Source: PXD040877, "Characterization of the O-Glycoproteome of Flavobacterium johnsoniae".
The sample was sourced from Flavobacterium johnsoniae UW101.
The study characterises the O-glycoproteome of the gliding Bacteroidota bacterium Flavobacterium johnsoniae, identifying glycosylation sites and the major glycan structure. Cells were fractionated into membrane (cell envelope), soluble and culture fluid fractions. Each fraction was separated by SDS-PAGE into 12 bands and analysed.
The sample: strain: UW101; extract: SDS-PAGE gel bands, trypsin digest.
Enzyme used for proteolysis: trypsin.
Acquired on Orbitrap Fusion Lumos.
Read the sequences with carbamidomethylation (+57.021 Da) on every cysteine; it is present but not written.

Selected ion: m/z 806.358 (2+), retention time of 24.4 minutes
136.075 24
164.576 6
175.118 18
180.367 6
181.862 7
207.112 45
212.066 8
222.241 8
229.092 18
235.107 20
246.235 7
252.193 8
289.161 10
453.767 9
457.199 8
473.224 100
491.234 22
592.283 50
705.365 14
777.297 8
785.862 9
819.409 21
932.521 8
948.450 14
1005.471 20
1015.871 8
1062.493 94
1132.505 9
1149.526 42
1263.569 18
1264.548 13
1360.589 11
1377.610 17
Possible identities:
- AYNNSGGENITW[Oxidation]NR [high]
Theoretical neutral mass: 1610.7073 Da
Cleavages seen: 12 of 13
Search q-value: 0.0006
Species: Flavobacterium johnsoniae
Stretches of unproven order: A1-Y2
Assignments: 136.075 (imm Y), 175.118 (y(1)), 207.112 (a(2)), 229.092 (internal-NN), 235.107 (b(2)), 289.161 (y(2)), 473.224 (y(3)-H2O), 491.234 (y(3)), 592.283 (y(4)), 705.365 (y(5)), 819.409 (y(6)), 948.450 (y(7)), 1005.471 (y(8)), 1062.493 (y(9)), 1132.505 (y(10)-NH3), 1149.526 (y(10)), 1263.569 (y(11)), 1360.589 (y(12)-NH3), 1377.610 (y(12))